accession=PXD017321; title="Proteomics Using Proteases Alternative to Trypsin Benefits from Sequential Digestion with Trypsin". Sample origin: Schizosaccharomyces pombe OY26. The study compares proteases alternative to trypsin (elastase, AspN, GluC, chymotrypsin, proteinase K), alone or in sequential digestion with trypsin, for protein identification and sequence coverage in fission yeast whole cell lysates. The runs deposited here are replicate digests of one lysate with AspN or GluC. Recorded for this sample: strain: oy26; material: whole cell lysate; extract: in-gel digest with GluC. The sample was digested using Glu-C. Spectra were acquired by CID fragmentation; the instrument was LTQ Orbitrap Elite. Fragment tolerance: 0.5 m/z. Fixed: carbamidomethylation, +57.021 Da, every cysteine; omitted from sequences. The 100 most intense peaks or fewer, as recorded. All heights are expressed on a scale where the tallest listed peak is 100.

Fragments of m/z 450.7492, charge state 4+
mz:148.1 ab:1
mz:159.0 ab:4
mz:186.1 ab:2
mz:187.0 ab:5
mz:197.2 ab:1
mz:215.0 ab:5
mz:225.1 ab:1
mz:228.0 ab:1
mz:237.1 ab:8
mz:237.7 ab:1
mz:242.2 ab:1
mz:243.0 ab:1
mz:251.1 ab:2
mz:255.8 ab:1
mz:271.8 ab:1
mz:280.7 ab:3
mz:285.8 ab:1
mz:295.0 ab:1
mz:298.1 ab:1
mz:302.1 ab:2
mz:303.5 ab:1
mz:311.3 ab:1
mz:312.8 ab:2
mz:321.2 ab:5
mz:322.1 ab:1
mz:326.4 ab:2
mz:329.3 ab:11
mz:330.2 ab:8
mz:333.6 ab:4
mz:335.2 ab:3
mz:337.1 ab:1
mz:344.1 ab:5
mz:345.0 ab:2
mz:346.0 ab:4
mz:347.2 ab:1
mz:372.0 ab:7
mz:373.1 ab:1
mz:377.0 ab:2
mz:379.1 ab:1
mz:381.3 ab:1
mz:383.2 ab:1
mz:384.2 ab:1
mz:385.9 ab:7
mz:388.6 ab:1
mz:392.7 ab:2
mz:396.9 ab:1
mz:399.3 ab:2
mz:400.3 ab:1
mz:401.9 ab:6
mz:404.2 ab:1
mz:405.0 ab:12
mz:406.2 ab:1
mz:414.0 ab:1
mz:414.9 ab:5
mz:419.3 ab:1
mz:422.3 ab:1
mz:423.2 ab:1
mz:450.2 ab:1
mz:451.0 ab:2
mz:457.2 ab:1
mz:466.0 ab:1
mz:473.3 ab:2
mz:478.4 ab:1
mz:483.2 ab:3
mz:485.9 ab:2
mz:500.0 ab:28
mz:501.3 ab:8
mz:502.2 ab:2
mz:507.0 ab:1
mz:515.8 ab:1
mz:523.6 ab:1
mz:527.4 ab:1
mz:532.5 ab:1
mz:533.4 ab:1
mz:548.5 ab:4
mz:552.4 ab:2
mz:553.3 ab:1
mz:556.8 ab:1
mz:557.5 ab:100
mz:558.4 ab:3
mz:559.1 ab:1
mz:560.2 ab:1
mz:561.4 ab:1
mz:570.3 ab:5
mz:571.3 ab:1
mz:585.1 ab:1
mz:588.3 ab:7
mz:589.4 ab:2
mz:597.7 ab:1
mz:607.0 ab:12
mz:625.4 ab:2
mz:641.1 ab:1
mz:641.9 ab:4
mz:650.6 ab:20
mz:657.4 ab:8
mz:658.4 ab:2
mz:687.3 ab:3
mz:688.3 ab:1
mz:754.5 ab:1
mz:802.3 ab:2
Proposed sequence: GKDTVSVDVELPGVKKE (confidence 99%)
Modifications: none
Chemical formula: C78H134N20O28
Calculated mass: 1798.9676 Da
Share of listed intensity explained: 61%
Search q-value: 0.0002
Protein's organism: Schizosaccharomyces pombe
Precursor neutral mass: 1798.968 Da
Ions assigned: [(280.7, "y5++"), (657.4, "y6+"), (329.3, "y6++"), (385.9, "y7++"), (500.0, "y9++"), (557.5, "y10++"), (607.0, "y11++"), (405.0, "y11+++"), (650.6, "y12++"), (501.3, "b5+"), (251.1, "b5++"), (588.3, "b6+"), (687.3, "b7+"), (344.1, "b7++"), (483.2, "b5-H2O+"), (570.3, "b6-H2O+"), (502.2, "b5+ isotope"), (571.3, "b6-H2O+ isotope"), (589.4, "b6+ isotope"), (658.4, "y6+ isotope"), (688.3, "b7+ isotope")]